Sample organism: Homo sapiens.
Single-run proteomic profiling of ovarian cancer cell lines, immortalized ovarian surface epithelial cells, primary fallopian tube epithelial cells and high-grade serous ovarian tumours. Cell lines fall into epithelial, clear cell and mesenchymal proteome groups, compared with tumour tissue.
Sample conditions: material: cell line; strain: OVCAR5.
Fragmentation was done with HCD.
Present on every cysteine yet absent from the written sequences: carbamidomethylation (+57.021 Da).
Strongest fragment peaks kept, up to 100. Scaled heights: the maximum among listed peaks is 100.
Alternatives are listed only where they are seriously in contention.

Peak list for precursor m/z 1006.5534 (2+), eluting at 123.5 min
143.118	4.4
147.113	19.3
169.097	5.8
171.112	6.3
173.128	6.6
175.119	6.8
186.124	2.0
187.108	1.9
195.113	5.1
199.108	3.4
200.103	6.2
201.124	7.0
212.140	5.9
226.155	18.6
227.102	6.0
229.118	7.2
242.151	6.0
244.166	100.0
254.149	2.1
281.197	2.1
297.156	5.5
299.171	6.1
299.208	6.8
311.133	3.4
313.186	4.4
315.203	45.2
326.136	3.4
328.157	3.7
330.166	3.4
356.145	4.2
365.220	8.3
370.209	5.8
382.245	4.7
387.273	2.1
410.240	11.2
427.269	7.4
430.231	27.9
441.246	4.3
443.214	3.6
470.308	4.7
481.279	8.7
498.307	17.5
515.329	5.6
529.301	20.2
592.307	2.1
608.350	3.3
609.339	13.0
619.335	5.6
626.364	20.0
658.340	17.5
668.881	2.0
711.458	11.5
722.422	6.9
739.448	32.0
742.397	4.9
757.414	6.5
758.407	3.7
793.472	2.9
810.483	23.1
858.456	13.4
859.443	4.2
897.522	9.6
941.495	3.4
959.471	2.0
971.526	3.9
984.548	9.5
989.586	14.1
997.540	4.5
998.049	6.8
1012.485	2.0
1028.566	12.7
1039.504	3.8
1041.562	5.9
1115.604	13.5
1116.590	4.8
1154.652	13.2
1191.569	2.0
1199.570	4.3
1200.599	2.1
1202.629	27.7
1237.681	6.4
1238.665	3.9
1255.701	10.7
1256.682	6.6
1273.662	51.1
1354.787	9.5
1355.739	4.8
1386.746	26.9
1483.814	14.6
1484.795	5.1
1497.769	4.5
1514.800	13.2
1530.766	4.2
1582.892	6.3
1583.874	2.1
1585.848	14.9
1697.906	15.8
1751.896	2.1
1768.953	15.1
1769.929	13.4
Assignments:
147.113: y_1
244.166: y_2
315.203: y_3
430.231: y_4
529.301: y_5
658.340: y_6
757.414: y_7
858.456: y_8
1028.566: y_10
1115.604: y_11
1202.629: y_12
1273.662: y_13
1386.746: y_14
1514.800: y_15
1585.848: y_16
186.124: b_2
299.208: b_3
427.269: b_4
498.307: b_5
626.364: b_6
739.448: b_7
810.483: b_8
897.522: b_9
984.548: b_10
1041.562: b_11
1154.652: b_12
1255.701: b_13
1354.787: b_14
1483.814: b_15
1582.892: b_16
1697.906: b_17
1768.953: b_18
226.155: y_2-H2O
1497.769: y_15-NH3
169.097: b_2-NH3
281.197: b_3-H2O
410.240: b_4-NH3
481.279: b_5-NH3
608.350: b_6-H2O
609.339: b_6-NH3
722.422: b_7-NH3
1237.681: b_13-H2O
1238.665: b_13-NH3
668.881: b_14-H2O++
470.308: a_5
997.540: prec-H2O++
998.049: prec-NH3++
143.118: internal GL-CO
171.112: internal GL
173.128: internal TV-CO
200.103: internal QA
201.124: internal TV
229.118: internal VE
242.151: internal LQ
299.171: internal GLQ
313.186: internal LQA
330.166: internal TVE
370.209: internal GLQA
441.246: internal LQAQ
443.214: internal VEVD
Match: KGLQAQIASSGLTVEVDAPK
Est. probability: 99%
Formula: C87H150N24O30
Theoretical neutral mass: 2011.0950 Da
Mass error: -1.4 ppm
Intensity explained: 81%
Species: Homo sapiens
Measured neutral mass: 2011.092 Da
Residues whose order the peaks leave open: K1-G2